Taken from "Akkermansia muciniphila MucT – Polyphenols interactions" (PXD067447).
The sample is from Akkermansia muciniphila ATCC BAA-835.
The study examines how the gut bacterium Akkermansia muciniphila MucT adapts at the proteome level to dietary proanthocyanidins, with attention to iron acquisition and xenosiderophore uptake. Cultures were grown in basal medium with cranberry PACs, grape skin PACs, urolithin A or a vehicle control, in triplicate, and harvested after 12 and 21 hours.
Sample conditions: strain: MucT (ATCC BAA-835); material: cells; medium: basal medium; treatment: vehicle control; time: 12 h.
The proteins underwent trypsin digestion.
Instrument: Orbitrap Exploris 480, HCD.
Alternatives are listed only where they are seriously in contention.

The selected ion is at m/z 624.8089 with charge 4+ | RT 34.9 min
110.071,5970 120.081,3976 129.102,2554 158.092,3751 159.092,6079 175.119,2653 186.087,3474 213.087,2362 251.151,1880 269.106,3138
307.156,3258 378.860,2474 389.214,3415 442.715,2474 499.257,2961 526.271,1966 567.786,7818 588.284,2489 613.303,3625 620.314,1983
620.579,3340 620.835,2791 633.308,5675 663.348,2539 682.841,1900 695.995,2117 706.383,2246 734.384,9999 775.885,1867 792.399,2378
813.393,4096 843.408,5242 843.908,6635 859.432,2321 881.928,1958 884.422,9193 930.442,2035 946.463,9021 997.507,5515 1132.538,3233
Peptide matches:
- TLREYAPDWVMHLAAESHVDR - 99%
Mass error: +2.0 ppm | Intensity explained: 75% | Backbone bonds with an ion: 13 of 20 | From protein: dTDP-glucose 4,6-dehydratase (Amuc_0209, B2UMA4) | Residues: 67-87 | Order not shown by the fragments: T1-Y5, P7-D8, A15-E16, V19-D20
Assigned peaks: 734.384 [b6] | 884.422 [y8] | 946.463 [b8] | 567.786 [y10^2] | 159.092 [imm(W)] | 110.071 [imm(H)] | 633.308 [y11^2] | 997.507 [y9] | 813.393 [y7] | 158.092 [y1-NH3] | 613.303 [y5] | 389.214 [y3] | 307.156 [y5^2] | 1132.538 [b9] | 269.106 [int MH] | 499.257 [y9^2] | 175.119 [y1] | 663.348 [b5] | 588.284 [y15^3] | 378.860 [y10^3] | 442.715 [y8^2] | 213.087 [int PD] | 706.383 [a6] | 526.271 [y4] | 881.928 [y15^2] | 682.841 [y12^2] | 251.151 [int HL] | 775.885 [y13^2]